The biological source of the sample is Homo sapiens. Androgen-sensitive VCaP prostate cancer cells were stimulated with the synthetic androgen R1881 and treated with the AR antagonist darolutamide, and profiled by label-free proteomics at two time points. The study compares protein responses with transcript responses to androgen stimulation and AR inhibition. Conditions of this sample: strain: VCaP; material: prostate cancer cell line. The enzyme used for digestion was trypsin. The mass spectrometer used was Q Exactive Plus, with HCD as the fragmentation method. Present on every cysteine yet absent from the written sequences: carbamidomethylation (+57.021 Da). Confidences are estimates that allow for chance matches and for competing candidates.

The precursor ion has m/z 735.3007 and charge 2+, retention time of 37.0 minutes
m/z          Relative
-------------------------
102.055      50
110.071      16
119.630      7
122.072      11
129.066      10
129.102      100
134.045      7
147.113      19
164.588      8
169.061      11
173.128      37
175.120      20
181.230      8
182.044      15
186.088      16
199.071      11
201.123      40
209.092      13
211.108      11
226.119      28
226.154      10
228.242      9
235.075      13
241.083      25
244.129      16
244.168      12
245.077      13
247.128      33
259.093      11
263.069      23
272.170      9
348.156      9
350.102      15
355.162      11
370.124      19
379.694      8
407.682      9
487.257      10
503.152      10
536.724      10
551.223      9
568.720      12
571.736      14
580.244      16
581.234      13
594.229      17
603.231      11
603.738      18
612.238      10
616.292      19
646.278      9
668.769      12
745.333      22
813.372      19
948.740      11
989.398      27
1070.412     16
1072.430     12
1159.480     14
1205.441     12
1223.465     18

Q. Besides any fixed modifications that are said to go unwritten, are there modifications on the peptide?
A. Yes, report oxidation on M9.

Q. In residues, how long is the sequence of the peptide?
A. The peptide is 12 residues long.

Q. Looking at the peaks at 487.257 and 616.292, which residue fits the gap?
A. Between the peaks lies a gap of 129.035, matching glutamate (E), for which the residue mass is 129.043.

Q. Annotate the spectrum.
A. [(134.045, "y1 +D"), (247.128, "y2 +L"), (244.129, "b2 +DK"), (487.257, "b4 +KD"), (616.292, "b5 +E"), (745.333, "b6 +E"), (989.398, "b8 +ED"), (568.720, "b9++ +M(ox)"), (1223.465, "b10 +S"), (612.238, "b10++"), (668.769, "b11++ +L"), (226.119, "b2-H2O"), (1205.441, "b10-H2O"), (603.231, "b10-H2O++"), (348.156, "internal M(ox)SL"), (350.102, "internal DM(ox)S"), (102.055, "immonium E")]

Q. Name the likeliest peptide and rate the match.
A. DKKDEEEDM(ox)SLD
Chance of being right: 0.99

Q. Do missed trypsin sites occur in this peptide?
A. The enzyme failed to cut after K2 and K3, giving a count of 2.

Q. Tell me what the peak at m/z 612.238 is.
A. The peak at m/z 612.238 comes from b10++, that is, the first 10 residues (DKKDEEEDMS), charge 2+.

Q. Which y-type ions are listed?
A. y1 and y2.